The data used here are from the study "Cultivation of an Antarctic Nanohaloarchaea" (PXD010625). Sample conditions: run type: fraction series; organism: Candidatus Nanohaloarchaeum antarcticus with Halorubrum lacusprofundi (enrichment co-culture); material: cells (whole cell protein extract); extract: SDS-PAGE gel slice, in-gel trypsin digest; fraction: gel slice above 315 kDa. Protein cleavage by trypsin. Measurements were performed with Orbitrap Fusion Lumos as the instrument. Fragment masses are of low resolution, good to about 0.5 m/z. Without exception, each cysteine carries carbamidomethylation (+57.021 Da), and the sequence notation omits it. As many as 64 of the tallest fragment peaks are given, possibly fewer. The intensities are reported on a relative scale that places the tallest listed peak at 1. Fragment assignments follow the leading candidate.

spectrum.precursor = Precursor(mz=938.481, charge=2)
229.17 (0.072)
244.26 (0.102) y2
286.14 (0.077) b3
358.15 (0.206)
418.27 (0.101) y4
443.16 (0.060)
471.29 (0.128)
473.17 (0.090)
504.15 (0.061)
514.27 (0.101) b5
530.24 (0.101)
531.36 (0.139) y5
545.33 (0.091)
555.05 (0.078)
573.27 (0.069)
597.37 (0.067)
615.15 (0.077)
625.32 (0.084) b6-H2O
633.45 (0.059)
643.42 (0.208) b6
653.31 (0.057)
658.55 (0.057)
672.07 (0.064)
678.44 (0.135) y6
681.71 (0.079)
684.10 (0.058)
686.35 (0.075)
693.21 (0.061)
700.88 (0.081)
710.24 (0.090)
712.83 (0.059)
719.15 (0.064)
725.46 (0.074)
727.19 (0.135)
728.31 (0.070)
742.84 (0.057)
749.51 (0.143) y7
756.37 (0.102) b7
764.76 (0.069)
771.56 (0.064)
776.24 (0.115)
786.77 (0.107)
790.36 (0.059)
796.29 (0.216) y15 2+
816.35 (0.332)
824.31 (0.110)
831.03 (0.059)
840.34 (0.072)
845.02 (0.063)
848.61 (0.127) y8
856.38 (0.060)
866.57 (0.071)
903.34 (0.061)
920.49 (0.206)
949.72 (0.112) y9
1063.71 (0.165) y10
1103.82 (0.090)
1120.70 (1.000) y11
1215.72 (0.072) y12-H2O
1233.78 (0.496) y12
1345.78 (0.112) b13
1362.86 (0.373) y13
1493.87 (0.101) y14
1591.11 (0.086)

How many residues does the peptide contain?
Residue count: 18.

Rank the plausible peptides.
{"IGDPMELGNTVAFLSSPK": "99%"}

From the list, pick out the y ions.
y2, y4, y5, y6, y7, y8, y9, y10, y11, y12, y13, y14 and y15.